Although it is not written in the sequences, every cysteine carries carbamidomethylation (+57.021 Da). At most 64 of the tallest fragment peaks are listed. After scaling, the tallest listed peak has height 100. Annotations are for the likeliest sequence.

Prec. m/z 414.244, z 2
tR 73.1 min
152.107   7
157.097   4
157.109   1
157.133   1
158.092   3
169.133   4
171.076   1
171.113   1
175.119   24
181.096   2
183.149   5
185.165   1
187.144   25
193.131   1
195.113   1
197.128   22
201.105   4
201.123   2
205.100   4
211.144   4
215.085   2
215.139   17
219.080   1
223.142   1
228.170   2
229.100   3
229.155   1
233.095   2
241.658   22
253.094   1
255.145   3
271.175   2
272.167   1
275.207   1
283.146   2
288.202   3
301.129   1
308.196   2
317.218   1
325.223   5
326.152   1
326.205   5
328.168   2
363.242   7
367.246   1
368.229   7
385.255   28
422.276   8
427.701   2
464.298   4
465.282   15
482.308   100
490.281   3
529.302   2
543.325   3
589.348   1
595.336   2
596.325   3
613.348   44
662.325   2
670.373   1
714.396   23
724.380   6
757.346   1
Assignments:
157.11,y1-H2O
158.09,y1-NH3
175.12,y1
183.15,PL-CO internal
187.14,a2
195.11,PP internal
197.13,b2-H2O
201.11,MP-CO internal
205.10,TM-CO internal
211.14,PL internal
215.09,TM-H2O internal
215.14,b2
229.10,MP internal
233.10,TM internal
241.66,y4++
271.18,y2-NH3
288.20,y2
308.20,PPL internal
326.15,MPP internal
328.17,b3-H2O
367.25,y3-H2O
368.23,y3-NH3
385.26,y3
464.30,y4-H2O
465.28,y4-NH3
482.31,y4
596.33,y5-NH3
613.35,y5
714.40,y6
Call: LTMPPLR (confidence 0.99)
Bonds covered: 6 of 6
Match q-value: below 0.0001

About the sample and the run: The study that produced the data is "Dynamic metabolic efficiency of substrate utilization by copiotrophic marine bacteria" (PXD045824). The study's record names Alteromonas macleodii and Ruegeria pomeroyi DSS-3. Recorded for this sample: strain: DSS-3; material: cells; medium: glucose + acetate. The peptides come from proteins digested with trypsin. Note that the instrument was Orbitrap Fusion.